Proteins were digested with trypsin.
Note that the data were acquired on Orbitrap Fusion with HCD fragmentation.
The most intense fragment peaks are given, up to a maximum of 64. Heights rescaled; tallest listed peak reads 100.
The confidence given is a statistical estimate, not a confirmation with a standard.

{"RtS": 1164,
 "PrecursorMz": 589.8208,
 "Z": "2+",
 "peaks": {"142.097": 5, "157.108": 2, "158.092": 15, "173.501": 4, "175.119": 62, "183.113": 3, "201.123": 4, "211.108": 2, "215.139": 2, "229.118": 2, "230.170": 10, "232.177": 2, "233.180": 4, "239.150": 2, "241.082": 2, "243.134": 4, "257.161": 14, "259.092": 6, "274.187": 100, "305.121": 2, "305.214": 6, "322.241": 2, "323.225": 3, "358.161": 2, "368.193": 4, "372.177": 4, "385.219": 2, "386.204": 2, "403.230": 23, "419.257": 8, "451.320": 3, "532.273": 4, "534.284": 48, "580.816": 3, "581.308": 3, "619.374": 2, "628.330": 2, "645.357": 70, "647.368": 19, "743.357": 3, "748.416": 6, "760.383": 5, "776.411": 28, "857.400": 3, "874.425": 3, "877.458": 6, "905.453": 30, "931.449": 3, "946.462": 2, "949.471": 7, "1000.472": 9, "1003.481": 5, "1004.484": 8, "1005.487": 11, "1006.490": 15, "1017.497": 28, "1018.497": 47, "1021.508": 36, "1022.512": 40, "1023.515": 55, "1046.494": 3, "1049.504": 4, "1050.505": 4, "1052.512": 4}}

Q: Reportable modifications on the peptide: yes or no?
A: Yes; a TMTpro tag on the N-terminus.

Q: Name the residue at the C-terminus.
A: R, that is, arginine.

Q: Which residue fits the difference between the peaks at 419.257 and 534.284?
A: Taking the difference yields 115.027, in agreement with aspartate (D), residue mass 115.027.

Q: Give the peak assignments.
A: y(1)-H2O = 157.108; y(1)-NH3 = 158.092; y(1) = 175.119; DL-CO internal = 201.123; LE-CO internal = 215.139; DL internal = 229.118; EE-H2O internal = 241.082; LE internal = 243.134; y(2)-NH3 = 257.161; EE internal = 259.092; y(2) = 274.187; cleaved tag = 305.214; DLE internal = 358.161; LEE internal = 372.177; y(3)-H2O = 385.219; y(3)-NH3 = 386.204; y(3) = 403.230; b(1) = 419.257; y(4) = 532.273; b(2) = 534.284; p-H2O²⁺ = 580.816; p-NH3²⁺ = 581.308; a(3) = 619.374; y(5)-NH3 = 628.330; y(5) = 645.357; b(3) = 647.368; y(6)-NH3 = 743.357; a(4) = 748.416; y(6) = 760.383; b(4) = 776.411; a(5) = 877.458; b(5) = 905.453

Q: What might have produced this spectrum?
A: [+304.2071]-NDLEEVR
How sure: 99%

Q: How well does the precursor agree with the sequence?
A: The calculated m/z equals 589.8205; accordingly, the error equals +0.6 ppm.

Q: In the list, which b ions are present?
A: b1, b2, b3, b4 and b5.

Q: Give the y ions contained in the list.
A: y1, y2, y3, y4, y5 and y6.